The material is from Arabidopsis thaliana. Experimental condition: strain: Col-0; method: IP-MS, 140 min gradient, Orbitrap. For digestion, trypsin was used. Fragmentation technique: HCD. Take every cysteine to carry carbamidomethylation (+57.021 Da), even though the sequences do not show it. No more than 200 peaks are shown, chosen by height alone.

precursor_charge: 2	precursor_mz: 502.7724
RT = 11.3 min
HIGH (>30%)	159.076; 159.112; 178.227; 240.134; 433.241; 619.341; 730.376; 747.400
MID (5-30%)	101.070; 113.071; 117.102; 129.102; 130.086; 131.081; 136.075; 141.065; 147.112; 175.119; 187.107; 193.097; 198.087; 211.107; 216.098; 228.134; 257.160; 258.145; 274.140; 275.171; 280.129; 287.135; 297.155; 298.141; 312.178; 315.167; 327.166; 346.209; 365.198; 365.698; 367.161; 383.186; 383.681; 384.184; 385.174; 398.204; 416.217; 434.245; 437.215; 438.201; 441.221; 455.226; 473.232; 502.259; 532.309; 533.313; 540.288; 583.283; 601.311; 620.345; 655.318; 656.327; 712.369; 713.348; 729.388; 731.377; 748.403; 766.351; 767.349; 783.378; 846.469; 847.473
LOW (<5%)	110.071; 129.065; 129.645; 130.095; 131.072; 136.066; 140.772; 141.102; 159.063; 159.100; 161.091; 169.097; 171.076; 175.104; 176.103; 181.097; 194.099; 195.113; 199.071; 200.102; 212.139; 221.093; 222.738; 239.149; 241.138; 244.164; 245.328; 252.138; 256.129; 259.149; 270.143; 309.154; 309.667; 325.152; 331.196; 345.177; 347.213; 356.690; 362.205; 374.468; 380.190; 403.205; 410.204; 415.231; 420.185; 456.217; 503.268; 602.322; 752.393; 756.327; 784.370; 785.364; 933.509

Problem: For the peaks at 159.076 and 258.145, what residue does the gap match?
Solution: With a residue mass of 99.068, valine (V) matches the gap of 99.069.

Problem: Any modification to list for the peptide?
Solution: No, none.

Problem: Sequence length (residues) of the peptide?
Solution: 10 residues long.

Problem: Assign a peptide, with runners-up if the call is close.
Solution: ASVQSVSAQK [99%]

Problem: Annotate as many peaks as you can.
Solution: 101.070: imm. Q | 129.102: y1-H2O | 130.086: y1-NH3 | 131.081: a2 | 141.065: b2-H2O | 147.112: y1 | 159.076: b2 | 159.112: internal-SV-CO | 169.097: internal-SV-H2O | 187.107: internal-SV | 198.087: internal-QS-H2O | 200.102: internal-AQ | 216.098: internal-QS | 228.134: internal-VQ | 240.134: b3-H2O | 241.138: b3-H2O+i | 256.129: internal-SVS-H2O | 257.160: y2-H2O | 258.145: b3 | 259.149: b3+i | 274.140: internal-SVS | 275.171: y2 | 287.135: internal-SAQ | 297.155: internal-SVQ-H2O | 315.167: internal-SVQ | 345.177: internal-SVSA | 346.209: y3 | 347.213: y3+i | 365.198: y7-H2O(2+) | 365.698: y7-H2O(2+)+i | 415.231: y4-H2O | 416.217: y4-NH3 | 433.241: y4 | 434.245: y4+i | 455.226: b5-H2O | 473.232: b5 | 532.309: y5 | 533.313: y5+i | 619.341: y6 | 620.345: y6+i | 712.369: b8-H2O | 713.348: b8-NH3 | 729.388: y7-H2O | 730.376: b8 | 731.377: b8+i | 747.400: y7 | 748.403: y7+i | 846.469: y8 | 847.473: y8+i

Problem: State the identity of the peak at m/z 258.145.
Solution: The signal at m/z 258.145 is annotated b3: the first 3 residues (ASV), charge 1+.

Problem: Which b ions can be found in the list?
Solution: b2, b3, b5 and b8.